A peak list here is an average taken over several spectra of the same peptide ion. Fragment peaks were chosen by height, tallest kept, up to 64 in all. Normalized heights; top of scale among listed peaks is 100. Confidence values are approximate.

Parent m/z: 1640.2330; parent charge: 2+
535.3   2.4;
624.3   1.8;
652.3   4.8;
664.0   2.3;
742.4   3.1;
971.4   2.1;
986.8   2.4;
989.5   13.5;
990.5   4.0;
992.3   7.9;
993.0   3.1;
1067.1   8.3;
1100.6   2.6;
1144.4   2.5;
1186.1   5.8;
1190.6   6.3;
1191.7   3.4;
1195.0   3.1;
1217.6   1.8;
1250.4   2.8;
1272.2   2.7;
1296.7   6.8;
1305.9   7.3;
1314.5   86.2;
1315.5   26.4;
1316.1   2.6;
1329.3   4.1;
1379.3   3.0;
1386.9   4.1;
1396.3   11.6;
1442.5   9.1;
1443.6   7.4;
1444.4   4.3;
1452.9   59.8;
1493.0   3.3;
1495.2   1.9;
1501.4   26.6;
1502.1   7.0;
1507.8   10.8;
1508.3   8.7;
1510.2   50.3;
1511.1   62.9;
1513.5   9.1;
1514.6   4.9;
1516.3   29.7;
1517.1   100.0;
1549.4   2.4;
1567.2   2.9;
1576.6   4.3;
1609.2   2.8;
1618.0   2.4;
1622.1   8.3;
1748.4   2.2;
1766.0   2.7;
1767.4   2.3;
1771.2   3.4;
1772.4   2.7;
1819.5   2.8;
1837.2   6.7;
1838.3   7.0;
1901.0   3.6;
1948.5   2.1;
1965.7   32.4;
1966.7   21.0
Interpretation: YPDLYPQDEEEEEEAKPVEPVEETADTK (very strong)
Modified residues: none; Molecular formula: C142H211N31O58; Calculated monoisotopic mass: 3278.4514 Da; Protein match: Mitochondrial intermembrane space import and assembly protein 40 (Chchd4, Q5BJN5); Protein positions: 101-128; Order not shown by the fragments: Y1-P2, P6-D8, V18-E19, P20-E22, T24-D26, T27-K28
What each peak is: y5 535.3, a5 624.3, b5 652.3, y6 664.0, y9-H2O 971.4, y9 989.5, y9 13C 990.5, b8 992.3, y20^2 1144.4, y11 1217.6, b10 1250.4, y12 1314.5, y12 13C 1315.5, b11 1379.3, y24^2 1396.3, y13 1442.5, y13 13C 1443.6, y25^2 1452.9, b12 1508.3, y26^2 1510.2, y14 1513.5, y14 13C 1514.6, b26^2 1517.1, b15-H2O 1819.5, b16 1965.7, b16 13C 1966.7

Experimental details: This sample is of Rattus norvegicus origin. Ions fragmented via CID. Fragment tolerance: 0.5 m/z.